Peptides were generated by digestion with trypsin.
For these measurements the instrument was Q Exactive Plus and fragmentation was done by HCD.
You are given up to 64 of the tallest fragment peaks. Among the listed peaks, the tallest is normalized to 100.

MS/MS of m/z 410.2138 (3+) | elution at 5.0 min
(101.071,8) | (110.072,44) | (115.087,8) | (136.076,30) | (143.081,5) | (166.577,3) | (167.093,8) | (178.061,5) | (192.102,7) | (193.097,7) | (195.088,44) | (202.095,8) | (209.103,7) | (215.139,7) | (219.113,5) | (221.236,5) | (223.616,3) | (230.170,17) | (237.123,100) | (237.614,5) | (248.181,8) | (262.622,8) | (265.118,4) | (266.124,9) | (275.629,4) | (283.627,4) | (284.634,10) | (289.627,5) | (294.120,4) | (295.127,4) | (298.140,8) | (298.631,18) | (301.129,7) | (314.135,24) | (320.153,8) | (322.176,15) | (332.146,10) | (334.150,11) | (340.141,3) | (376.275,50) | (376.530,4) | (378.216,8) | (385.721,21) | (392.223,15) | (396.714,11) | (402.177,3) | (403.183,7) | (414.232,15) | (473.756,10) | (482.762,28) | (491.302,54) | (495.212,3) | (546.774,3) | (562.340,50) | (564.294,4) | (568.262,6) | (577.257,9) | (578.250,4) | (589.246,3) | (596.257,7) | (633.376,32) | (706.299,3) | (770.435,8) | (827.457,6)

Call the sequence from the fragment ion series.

The precursor is at m/z 410.2138, its charge is 3+, and its neutral mass is 1227.620 Da.

y ladder (C-terminus first), start = water + proton (19.018):
y1 376.275: +357.257 = K(+229.16)
y2 491.302: +115.027 = D
y3 562.340: +71.038 = A
y4 633.376: +71.036 = A
y5 770.435: +137.059 = H
y6 827.457: +57.022 = G
How far from the last y ion to MH+? 401.17 = a gap, left open

b ladder, read from the N-terminal end, beginning with a proton (1.007):
b2 265.118: +264.111 = a mass that would fit T + Y
b3 402.177: +137.059 = H
b5 596.257: +194.080 = a mass that would fit G + H

What the steps support is [gap 264.111]HGHAADK(+229.16); they leave the rest open.

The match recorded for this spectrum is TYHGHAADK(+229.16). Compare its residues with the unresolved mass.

Gap 264.111 -> TY (264.111)
The whole peptide comes to 1227.620 Da, against 1227.620 measured.

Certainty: 99%
Labelled peaks: [(376.275, "y1"), (491.302, "y2"), (562.340, "y3"), (633.376, "y4"), (770.435, "y5"), (385.721, "y5++"), (827.457, "y6"), (414.232, "y6++"), (482.762, "y7++"), (322.176, "y7+++"), (564.294, "y8++"), (376.530, "y8+++"), (265.118, "b2"), (402.177, "b3"), (596.257, "b5"), (298.631, "b5++"), (334.150, "b6++"), (473.756, "y7-H2O++"), (578.250, "b5-H2O"), (289.627, "b5-H2O++"), (237.123, "a2"), (568.262, "a5"), (115.087, "AA-CO internal"), (143.081, "AA internal"), (167.093, "HG-CO internal"), (195.088, "HG internal"), (209.103, "HA internal"), (266.124, "GHA internal"), (301.129, "YH internal"), (332.146, "HGH internal"), (403.183, "HGHA internal"), (495.212, "YHGH internal"), (110.072, "imm H"), (136.076, "imm Y"), (230.170, "whole tag")]